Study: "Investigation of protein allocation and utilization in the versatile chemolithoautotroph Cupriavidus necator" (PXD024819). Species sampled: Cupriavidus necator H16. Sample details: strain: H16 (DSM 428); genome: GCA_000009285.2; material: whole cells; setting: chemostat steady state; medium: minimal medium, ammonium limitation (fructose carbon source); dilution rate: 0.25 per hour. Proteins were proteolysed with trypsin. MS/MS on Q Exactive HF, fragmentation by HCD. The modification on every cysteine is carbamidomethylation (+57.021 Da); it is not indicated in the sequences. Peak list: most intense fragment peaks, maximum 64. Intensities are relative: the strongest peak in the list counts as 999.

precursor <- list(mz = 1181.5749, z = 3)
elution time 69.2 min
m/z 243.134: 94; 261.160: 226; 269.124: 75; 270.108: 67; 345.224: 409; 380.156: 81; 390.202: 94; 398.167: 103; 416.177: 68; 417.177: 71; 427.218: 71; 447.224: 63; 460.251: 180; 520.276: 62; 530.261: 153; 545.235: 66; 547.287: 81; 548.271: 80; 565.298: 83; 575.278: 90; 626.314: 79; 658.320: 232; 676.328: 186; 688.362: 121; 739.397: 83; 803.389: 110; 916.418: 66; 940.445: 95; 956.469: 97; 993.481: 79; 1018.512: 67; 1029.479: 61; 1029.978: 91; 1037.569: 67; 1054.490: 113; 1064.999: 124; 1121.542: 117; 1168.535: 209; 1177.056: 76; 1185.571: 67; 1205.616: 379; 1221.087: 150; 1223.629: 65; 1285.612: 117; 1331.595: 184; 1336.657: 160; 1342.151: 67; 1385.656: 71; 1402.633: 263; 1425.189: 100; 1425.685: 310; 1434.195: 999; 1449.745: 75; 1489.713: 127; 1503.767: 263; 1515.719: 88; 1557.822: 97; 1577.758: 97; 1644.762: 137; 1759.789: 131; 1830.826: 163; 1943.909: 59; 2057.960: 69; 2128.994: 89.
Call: FLEGTQPSLEAQLANLADEIAYNNHDIDDGLR
Certainty: 0.99
PTMs: none
Molecular formula: C153H236N42O55
Calculated mass: 3541.6961 Da
Bonds covered: 28 of 31
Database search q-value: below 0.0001
Protein match: Deoxyguanosinetriphosphate triphosphohydrolase-like protein (dgt, Q0K670)
Organism: Cupriavidus necator
Measured neutral mass: 3541.703 Da
Labelled peaks: y3 +GLR at 345.224 | y4 +D at 460.251 | y5 +D at 575.278 | y6 +I at 688.362 | y7 +D at 803.389 | y8 +H at 940.445 | y9 +N at 1054.490 | y10 +N at 1168.535 | y11 +Y at 1331.595 | y12 +A at 1402.633 | y13 +I at 1515.719 | y14 +E at 1644.762 | y15 +D at 1759.789 | y16 +A at 1830.826 | y17 +L at 1943.909 | y18 +N at 2057.960 | y18²⁺ at 1029.479 | y19 +A at 2128.994 | y19²⁺ at 1064.999 | y20²⁺ +L at 1121.542 | y21²⁺ +Q at 1185.571 | y22²⁺ +A at 1221.087 | y23²⁺ +E at 1285.612 | y24²⁺ +L at 1342.151 | y25²⁺ +S at 1385.656 | y26²⁺ +P at 1434.195 | b2 +FL at 261.160 | b3 +E at 390.202 | b4 +G at 447.224 | b5 +T at 548.271 | b6 +Q at 676.328 | y21-NH3²⁺ at 1177.056 | y26-H2O²⁺ at 1425.189 | y26-NH3²⁺ at 1425.685 | y27-NH3²⁺ at 1489.713 | b5-H2O at 530.261 | b6-H2O at 658.320 | b9-NH3 at 956.469 | a5 at 520.276 | int LE at 243.134 | int EGTQ at 416.177 | int PSLE at 427.218 | int PSLEAQ at 626.314 | y18²⁺ iso1 at 1029.978